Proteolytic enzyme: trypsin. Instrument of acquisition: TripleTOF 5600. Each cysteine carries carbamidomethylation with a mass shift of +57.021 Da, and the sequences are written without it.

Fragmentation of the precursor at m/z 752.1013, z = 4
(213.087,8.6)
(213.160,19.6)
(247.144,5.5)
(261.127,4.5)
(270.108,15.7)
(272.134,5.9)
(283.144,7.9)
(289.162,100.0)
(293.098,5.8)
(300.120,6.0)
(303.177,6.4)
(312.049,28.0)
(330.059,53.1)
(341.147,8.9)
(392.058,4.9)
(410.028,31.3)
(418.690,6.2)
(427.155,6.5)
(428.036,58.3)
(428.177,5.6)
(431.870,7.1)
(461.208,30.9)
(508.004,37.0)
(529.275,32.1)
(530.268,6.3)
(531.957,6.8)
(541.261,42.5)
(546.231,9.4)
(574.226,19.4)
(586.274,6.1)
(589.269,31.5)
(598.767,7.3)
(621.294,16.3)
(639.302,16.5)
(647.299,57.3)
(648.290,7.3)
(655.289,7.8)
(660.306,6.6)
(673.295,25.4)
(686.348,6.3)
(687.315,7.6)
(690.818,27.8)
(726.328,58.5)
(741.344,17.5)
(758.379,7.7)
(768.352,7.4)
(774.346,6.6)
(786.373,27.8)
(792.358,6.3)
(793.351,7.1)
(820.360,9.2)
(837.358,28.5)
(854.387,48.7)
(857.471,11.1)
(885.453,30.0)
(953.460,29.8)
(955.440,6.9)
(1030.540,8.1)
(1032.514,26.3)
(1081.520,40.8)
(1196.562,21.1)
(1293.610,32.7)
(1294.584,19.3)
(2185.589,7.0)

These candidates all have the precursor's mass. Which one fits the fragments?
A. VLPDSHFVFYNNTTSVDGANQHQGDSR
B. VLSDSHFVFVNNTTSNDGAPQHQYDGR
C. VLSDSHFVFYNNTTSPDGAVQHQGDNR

The answer is C. Matched b and y ions per candidate: 2 for A, 5 for B and 20 for C.

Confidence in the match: 99%
Assigned peaks: 213.087: PD internal, 213.160: b2, 247.144: FV internal, 270.108: PDG internal, 272.134: y2-NH3, 289.162: y2, 300.120: SPD internal, 341.147: PDGA internal, 418.690: y7-H2O^2, 427.155: SDSH internal, 431.870: y12^3, 461.208: y4, 541.261: y10^2, 589.269: y5, 598.767: y11^2, 621.294: b6-H2O, 639.302: b6, 647.299: y12^2, 690.818: y13^2, 726.328: y6, 741.344: y14^2, 758.379: a7, 768.352: b7-H2O, 786.373: b7, 837.358: y7-NH3, 854.387: y7, 885.453: b8, 953.460: y8, 1032.514: b9, 1081.520: y10, 1196.562: y11, 1293.610: y12